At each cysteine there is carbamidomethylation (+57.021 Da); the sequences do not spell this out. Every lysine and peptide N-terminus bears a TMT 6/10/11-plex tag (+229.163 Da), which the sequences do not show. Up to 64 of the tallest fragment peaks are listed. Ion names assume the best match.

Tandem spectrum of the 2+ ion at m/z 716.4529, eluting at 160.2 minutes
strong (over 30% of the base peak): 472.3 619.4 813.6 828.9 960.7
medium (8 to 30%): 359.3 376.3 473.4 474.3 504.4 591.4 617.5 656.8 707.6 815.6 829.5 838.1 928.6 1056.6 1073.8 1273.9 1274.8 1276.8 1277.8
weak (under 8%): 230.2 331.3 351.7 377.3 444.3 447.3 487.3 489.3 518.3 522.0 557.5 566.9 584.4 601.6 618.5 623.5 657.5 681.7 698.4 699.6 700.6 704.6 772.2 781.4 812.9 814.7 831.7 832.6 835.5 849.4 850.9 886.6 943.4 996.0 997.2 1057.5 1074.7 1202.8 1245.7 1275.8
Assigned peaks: 331.3 a1, 359.3 b1, 376.3 y1, 377.3 y1 iso1, 444.3 a2, 472.3 b2, 487.3 y2-NH3, 504.4 y2, 591.4 a3, 601.6 b3-H2O, 617.5 y3, 618.5 y3 iso1, 619.4 b3, 698.4 b4-H2O, 699.6 y4-NH3, 707.6 p-H2O^2, 813.6 y5, 814.7 y5 iso1, 815.6 b5, 928.6 b6, 960.7 y6, 1056.6 b7, 1057.5 b7 iso1, 1073.8 y7, 1074.7 y7 iso1
Shortlist:
1. ELFPVLQK (99%)
Mass error: +0.7 ppm
Explained intensity: 64%
Backbone bonds with an ion: 6 of 7
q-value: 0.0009
Source protein: Integrator complex assembly factor BRAT1 (BRAT1, Q6PJG6)

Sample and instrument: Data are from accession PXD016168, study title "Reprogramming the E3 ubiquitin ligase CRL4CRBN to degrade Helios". Origin (species): Homo sapiens. Sample details: run type: fraction series; strain: Jurkat; material: cells; health: T-cell acute lymphoblastic leukemia cell line; time: 4 hours; tmt channels: vehicle (DMSO) x3, ALV1 1 µM, ALV2 1 µM; fraction: 22. Peptides were produced with trypsin as the protease. Mass spectrometer Orbitrap Fusion Lumos, fragmentation CID. MS2 resolution: low (0.5 m/z tolerance).